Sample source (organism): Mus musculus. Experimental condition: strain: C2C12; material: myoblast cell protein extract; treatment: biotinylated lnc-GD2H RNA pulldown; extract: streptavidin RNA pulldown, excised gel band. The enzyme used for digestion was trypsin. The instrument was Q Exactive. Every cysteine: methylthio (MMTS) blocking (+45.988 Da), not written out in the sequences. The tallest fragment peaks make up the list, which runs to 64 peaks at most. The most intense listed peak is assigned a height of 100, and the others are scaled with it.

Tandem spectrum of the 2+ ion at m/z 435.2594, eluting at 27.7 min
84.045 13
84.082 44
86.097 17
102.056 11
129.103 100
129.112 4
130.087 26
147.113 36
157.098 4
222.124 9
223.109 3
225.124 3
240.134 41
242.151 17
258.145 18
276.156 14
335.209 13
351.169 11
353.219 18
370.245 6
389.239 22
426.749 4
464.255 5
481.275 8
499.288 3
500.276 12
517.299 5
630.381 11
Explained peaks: 147.113 = y1 +K; 276.156 = y2 +E; 389.239 = y3 +L; 517.299 = y4 +Q; 630.381 = y5 +L; 240.134 = b2 +(pyro)-QK; 353.219 = b3 +L; 481.275 = b4 +Q; 129.103 = y1-H2O; 130.087 = y1-NH3; 258.145 = y2-H2O; 499.288 = y4-H2O; 500.276 = y4-NH3; 222.124 = b2-H2O; 223.109 = b2-NH3; 335.209 = b3-H2O; 464.255 = b4-NH3; 84.045 = a1; 426.749 = p-NH3²⁺; 242.151 = LQ internal; 370.245 = KLQ internal; 84.082 = imm. K-NH3; 86.097 = imm. L/I; 102.056 = imm. E
Proposed peptide: (pyro)-QKLQLEK
Assignment confidence: 99%
Modifications: cyclisation to pyroglutamate on the N-terminus
Monoisotopic mass: 868.5018 Da
Error: +2.8 ppm
Bond coverage: 5 of 6
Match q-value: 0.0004
Residues whose order the peaks leave open: Q1-K2